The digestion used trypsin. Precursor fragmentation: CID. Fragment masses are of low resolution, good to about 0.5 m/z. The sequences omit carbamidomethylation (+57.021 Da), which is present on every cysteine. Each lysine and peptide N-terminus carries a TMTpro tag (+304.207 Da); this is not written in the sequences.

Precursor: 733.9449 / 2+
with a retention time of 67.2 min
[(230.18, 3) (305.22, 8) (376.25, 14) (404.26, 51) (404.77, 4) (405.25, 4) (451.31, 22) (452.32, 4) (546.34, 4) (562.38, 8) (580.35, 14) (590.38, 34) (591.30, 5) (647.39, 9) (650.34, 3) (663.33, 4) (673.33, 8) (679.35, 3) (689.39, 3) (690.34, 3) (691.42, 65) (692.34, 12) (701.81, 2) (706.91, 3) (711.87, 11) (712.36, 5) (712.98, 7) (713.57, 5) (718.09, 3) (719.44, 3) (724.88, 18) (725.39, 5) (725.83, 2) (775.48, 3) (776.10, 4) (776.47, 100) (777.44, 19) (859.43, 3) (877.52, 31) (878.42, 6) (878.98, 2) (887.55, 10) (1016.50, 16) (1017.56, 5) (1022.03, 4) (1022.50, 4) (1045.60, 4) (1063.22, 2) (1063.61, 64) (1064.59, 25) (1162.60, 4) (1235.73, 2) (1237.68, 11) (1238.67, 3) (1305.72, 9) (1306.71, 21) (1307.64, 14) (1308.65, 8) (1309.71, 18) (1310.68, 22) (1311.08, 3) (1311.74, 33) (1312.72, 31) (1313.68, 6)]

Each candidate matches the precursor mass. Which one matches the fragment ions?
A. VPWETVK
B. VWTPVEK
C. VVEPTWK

Answer B: VWTPVEK.

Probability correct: 99%
Ions assigned:
- 376.25: a1+
- 404.26: b1+
- 451.31: y1+
- 452.32: y1+ 13C
- 580.35: y2+
- 590.38: b2+
- 591.30: b2+ 13C
- 663.33: a3+
- 673.33: b3-H2O+
- 679.35: y3+
- 691.42: b3+
- 692.34: b3+ 13C
- 724.88: precursor-H2O++
- 776.47: y4+
- 777.44: y4+ 13C
- 877.52: y5+
- 878.42: y5+ 13C
- 887.55: b5+
- 1016.50: b6+
- 1017.56: b6+ 13C
- 1045.60: y6-H2O+
- 1063.61: y6+
- 1064.59: y6+ 13C